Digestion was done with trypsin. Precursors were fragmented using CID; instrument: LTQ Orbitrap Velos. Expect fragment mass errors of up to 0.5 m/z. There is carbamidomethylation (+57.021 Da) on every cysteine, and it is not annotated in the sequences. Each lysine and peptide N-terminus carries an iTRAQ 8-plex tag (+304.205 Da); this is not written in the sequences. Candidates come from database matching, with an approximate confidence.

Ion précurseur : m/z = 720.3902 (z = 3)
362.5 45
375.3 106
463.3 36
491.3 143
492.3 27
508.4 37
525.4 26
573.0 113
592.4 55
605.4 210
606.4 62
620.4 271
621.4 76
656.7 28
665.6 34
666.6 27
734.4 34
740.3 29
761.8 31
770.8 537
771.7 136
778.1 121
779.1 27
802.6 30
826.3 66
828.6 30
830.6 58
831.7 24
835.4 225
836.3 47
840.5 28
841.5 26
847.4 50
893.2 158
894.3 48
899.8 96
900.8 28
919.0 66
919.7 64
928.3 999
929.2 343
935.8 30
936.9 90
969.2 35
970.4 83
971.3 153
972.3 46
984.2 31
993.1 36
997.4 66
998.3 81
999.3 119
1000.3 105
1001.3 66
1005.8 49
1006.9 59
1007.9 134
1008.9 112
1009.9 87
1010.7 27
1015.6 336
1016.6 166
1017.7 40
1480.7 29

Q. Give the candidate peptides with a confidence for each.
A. GEEPLSARPALETESLR (99%)

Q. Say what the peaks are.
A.
m/z 770.8: y14^2+
m/z 1015.6: y9
m/z 620.4: b3
m/z 835.4: y15^2+
m/z 605.4: y5
m/z 1016.6: y9 M+1
m/z 893.2: b14^2+
m/z 491.3: b2
m/z 778.1: b12^2+
m/z 573.0: b8^2+
m/z 375.3: y3
m/z 899.8: y16^2+
m/z 936.9: b15^2+
m/z 606.4: y5 M+1
m/z 592.4: a3
m/z 847.4: y7
m/z 508.4: y9^2+
m/z 993.1: b16^2+
m/z 463.3: a2
m/z 734.4: y6
m/z 665.6: y12^2+
m/z 984.2: b16-H2O^2+
m/z 828.6: b13^2+
m/z 802.6: a5
m/z 492.3: b2 M+1

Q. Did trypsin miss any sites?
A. Zero.

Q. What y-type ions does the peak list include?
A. y3, y5, y6, y7, y9, y12, y14, y15 and y16.